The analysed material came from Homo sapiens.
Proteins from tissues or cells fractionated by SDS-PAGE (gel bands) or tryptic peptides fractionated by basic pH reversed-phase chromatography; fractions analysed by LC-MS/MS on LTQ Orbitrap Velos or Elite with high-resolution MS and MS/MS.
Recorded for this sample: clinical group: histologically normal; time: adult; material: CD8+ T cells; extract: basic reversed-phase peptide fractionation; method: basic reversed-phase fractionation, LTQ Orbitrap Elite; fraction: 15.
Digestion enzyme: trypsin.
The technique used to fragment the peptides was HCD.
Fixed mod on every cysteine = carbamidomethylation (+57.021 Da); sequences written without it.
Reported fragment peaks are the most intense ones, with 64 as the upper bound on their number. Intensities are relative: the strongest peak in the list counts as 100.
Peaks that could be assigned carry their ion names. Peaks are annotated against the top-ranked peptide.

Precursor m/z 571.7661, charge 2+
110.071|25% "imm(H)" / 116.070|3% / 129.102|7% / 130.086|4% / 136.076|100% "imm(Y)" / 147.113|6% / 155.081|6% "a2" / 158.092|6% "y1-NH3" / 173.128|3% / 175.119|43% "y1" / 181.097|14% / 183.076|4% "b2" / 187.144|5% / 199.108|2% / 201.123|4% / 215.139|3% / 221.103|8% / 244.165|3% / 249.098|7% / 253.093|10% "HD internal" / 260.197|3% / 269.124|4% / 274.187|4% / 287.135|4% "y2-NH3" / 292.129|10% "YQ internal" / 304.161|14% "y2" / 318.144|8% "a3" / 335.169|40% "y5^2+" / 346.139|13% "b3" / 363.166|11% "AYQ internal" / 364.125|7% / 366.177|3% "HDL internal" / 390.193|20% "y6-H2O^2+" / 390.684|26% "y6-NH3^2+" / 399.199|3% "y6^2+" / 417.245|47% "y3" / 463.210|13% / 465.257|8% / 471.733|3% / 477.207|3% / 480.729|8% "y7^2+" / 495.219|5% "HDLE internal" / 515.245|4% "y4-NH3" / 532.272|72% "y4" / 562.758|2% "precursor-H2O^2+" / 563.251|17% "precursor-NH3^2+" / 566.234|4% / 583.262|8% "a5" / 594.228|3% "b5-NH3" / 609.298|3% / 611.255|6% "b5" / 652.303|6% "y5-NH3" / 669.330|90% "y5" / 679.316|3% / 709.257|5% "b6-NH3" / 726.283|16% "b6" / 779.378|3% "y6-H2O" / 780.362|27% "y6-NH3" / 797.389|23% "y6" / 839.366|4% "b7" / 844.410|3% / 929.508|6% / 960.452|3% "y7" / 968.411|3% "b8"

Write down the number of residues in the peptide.
9 residues long.

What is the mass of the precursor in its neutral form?
The value is 1141.518 Da, the product of (m/z − 1.00728) and 2.

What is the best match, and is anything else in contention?
(pyro)-QAYQHDLER
Reliability: confident, 99%

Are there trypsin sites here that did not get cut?
No missed sites.

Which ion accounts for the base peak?
The identity of the m/z 136.076 peak is imm(Y): the immonium ion of tyrosine.

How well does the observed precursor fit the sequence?
The mass error is +2.1 ppm, as the calculated m/z is 571.7649.

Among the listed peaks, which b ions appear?
b2, b3, b5, b6, b7 and b8.